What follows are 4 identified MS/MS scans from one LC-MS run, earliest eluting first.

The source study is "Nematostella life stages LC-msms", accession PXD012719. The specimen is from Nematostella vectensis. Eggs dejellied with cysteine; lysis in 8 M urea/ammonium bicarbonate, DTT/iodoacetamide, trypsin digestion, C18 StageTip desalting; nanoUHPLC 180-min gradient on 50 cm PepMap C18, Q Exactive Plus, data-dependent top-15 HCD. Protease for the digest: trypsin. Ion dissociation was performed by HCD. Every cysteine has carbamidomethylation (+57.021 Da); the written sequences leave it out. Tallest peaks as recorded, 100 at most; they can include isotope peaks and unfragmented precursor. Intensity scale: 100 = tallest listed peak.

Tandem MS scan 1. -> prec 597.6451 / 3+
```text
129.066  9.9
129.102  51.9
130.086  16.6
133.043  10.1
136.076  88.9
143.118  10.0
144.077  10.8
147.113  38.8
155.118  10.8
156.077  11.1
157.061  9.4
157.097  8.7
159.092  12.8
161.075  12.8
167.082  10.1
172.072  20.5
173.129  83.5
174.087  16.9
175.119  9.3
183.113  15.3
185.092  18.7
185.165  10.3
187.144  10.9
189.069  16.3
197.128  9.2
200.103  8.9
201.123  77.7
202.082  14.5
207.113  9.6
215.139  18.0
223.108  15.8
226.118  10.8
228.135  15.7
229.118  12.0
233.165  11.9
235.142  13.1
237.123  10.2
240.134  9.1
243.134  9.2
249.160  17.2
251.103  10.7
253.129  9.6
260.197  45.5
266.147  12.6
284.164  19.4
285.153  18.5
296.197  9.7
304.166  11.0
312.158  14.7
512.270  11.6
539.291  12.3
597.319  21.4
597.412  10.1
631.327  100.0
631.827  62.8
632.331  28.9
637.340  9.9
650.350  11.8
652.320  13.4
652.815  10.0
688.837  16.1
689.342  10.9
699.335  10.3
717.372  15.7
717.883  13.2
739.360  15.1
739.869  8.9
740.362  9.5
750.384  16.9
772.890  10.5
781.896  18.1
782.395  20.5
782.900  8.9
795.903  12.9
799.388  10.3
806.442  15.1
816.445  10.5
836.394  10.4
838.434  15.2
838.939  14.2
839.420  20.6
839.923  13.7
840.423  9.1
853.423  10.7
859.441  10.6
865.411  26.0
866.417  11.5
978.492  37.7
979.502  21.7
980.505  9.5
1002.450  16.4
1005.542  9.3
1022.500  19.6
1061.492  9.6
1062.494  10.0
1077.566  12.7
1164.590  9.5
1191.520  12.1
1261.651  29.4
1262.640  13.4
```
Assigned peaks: y1 (147.113), y2 (260.197), y6 (750.384), y7 (865.411), y8 (978.492), y9 (1077.566), y9++ (539.291), y10 (1164.590), y11 (1261.651), y11++ (631.327), y12++ (688.837), y13++ (739.360), y14++ (795.903), y15++ (839.420), b2 (201.123), y1-H2O (129.102), y1-NH3 (130.086), b2-H2O (183.113), b3-H2O (296.197), b5-H2O (512.270), a2 (173.129), immonium C(cam) (133.043), y11++ isotope (631.827), y11++ 2nd isotope (632.331), y12++ isotope (689.342), y13++ isotope (739.869), y15++ isotope (839.923), y15++ 2nd isotope (840.423), y7 isotope (866.417), y8 isotope (979.502), y8 2nd isotope (980.505)
Hits:
- LSLTDPSVLDSCKDLK | confident

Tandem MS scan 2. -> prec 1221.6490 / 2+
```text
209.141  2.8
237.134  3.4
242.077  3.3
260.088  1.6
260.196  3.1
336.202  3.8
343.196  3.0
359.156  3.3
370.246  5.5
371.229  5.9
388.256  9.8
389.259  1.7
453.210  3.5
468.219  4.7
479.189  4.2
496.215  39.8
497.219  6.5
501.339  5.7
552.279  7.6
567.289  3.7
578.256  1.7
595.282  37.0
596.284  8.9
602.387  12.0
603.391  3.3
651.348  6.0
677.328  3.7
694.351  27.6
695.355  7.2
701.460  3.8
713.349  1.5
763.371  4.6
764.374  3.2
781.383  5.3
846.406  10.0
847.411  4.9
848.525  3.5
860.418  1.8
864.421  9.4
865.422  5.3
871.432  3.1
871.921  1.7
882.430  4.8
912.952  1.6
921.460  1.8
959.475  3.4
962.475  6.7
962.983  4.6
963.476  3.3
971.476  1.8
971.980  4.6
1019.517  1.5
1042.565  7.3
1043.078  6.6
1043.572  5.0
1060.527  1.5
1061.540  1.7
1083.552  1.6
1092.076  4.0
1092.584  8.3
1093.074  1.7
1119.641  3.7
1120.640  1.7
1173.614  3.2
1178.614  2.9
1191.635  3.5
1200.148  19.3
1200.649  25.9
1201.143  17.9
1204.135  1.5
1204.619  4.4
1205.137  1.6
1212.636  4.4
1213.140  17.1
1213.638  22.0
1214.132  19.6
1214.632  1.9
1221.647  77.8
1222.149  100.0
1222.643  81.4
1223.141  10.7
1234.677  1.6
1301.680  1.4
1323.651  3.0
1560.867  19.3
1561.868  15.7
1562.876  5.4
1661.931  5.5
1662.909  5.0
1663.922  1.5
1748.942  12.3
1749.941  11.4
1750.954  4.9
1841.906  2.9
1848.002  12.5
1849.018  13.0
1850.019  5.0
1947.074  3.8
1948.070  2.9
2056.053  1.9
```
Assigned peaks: y2 (260.196), y3 (388.256), y4 (501.339), y5 (602.387), y6 (701.460), y7 (848.525), y10 (1119.641), y11 (1234.677), y14 (1560.867), y15 (1661.931), y16 (1748.942), y17 (1848.002), y18 (1947.074), y19++ (1042.565), b2 (260.088), b3 (359.156), b4 (496.215), b5 (595.282), b6 (694.351), b7 (781.383), b8 (882.430), b12 (1323.651), b16++ (871.432), b18++ (971.476), y3-H2O (370.246), y3-NH3 (371.229), b2-H2O (242.077), b7-H2O (763.371), b8-H2O (864.421), b18-H2O++ (962.475), b19-NH3++ (1019.517), b20-NH3++ (1083.552), a4 (468.219), a5 (567.289), parent-H2O++ (1212.636), parent-NH3++ (1213.140), parent++ (1221.647), int(VH-CO) (209.141), int(VH) (237.134), int(VHV) (336.202), int(TIQ) (343.196), y3 isotope (389.259), b4 isotope (497.219), b5 isotope (596.284), y5 isotope (603.391), b6 isotope (695.355), b7-H2O isotope (764.374), b8-H2O isotope (865.422), b18-H2O++ isotope (962.983), y10 isotope (1120.640), parent-NH3++ isotope (1213.638), parent-NH3++ 2nd isotope (1214.132), parent-NH3++ 3rd isotope (1214.632), parent++ isotope (1222.149), parent++ 2nd isotope (1222.643), parent++ 3rd isotope (1223.141), y14 isotope (1561.868), y14 2nd isotope (1562.876), y16 isotope (1749.941), y16 2nd isotope (1750.954), y17 isotope (1849.018), y17 2nd isotope (1850.019), y18 isotope (1948.070)
Hits:
- (+43.01)-SEVHVVSTPTKDAAEFVTIQLK | probable

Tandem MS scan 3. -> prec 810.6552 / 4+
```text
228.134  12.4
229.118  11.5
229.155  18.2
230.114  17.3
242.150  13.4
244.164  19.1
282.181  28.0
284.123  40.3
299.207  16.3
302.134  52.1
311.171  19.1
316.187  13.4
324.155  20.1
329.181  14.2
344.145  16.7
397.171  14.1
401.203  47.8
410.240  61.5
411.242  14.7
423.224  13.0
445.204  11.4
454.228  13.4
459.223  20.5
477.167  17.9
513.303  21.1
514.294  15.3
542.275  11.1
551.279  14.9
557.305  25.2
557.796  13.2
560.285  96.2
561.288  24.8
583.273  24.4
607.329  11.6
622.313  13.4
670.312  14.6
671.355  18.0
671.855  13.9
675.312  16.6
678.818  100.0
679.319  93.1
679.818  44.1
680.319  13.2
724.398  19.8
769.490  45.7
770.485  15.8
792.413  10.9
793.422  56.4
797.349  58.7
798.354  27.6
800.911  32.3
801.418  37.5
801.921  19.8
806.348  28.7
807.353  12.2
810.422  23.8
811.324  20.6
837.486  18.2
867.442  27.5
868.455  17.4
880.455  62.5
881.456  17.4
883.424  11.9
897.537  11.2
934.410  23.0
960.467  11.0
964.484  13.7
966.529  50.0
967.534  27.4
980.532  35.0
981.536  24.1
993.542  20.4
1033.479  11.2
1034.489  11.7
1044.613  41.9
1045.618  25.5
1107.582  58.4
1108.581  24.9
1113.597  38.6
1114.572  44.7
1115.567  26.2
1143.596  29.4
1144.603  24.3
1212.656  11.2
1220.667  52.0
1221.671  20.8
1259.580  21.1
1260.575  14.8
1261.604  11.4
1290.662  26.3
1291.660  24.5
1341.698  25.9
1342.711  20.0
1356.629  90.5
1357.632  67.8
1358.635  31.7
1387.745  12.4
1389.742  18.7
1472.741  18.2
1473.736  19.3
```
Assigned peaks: y5 (560.285), y6 (675.312), y7 (806.348), y8 (934.410), y9 (1033.479), y11 (1259.580), y12 (1356.629), y12++ (678.818), y16++ (883.424), b5 (513.303), b7 (724.398), b8 (837.486), b9 (966.529), b10 (1113.597), b10++ (557.305), b11 (1212.656), b12 (1341.698), b12++ (671.355), b13 (1472.741), y12-NH3++ (670.312), b8-H2O++ (410.240), b21-H2O++ (1143.596), int(PAL) (282.181), int(PPE) (324.155), int(PPEV) (423.224), int(PNLE) (454.228), int(PPEVQ) (551.279), y5 isotope (561.288), b12++ isotope (671.855), y12++ isotope (679.319), y12++ 2nd isotope (679.818), y12++ 3rd isotope (680.319), y7 isotope (807.353), b9 isotope (967.534), y9 isotope (1034.489), y11 isotope (1260.575), b12 isotope (1342.711), y12 isotope (1357.632), y12 2nd isotope (1358.635), b13 isotope (1473.736)
Hits:
- KLVGDPNLEFVEMPALQPPEVQMDPNMAK isolated at M+2 | probable

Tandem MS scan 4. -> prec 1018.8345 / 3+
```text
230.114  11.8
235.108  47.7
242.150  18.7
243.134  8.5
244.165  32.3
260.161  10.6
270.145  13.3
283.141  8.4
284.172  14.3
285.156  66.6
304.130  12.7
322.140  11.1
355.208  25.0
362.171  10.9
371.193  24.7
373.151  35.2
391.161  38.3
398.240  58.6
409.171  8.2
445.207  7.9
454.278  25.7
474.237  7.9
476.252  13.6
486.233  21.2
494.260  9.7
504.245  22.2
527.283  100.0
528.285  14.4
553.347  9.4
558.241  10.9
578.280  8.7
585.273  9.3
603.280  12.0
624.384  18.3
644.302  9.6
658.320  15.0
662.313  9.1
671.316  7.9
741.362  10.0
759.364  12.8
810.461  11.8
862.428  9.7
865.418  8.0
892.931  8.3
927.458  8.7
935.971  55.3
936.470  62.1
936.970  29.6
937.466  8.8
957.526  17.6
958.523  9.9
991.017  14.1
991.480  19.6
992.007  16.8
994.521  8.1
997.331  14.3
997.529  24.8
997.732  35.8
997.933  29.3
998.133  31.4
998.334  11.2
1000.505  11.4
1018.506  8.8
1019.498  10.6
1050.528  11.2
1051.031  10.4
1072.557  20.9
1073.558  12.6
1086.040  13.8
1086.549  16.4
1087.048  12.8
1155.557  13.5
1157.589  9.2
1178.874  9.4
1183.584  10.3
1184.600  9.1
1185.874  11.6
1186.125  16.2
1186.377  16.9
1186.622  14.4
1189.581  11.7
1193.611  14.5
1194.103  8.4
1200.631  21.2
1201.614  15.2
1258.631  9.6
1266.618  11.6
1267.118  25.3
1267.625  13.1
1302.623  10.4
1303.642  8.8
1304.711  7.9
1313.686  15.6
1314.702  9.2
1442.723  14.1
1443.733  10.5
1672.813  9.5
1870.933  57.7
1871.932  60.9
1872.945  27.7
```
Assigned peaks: y2 (284.172), y3 (355.208), y4 (454.278), y5 (553.347), y6 (624.384), y7 (810.461), y8 (957.526), y9 (1072.557), y10 (1200.631), y11 (1313.686), y12 (1442.723), y14 (1672.813), y16 (1870.933), y16++ (935.971), y18++ (1050.528), y19++ (1086.040), y22++ (1266.618), b2 (235.108), b3 (322.140), b4 (409.171), y16-NH3++ (927.458), y17-NH3++ (991.480), b3-H2O (304.130), b4-H2O (391.161), b5-H2O (504.245), b8-H2O (865.418), parent+++ (1018.506), int(FDV) (362.171), int(ELQ) (371.193), int(PTTEE) (558.241), y16++ isotope (936.470), y16++ 2nd isotope (936.970), y16++ 3rd isotope (937.466), y8 isotope (958.523), y18++ isotope (1051.031), y9 isotope (1073.558), y19++ isotope (1086.549), y19++ 2nd isotope (1087.048), y22++ isotope (1267.118), y22++ 2nd isotope (1267.625), y12 isotope (1443.733), y16 isotope (1871.932), y16 2nd isotope (1872.945)
Hits:
- SFSSIFDVATQPTTEELQDFWAVVAHK isolated at M+1 | confident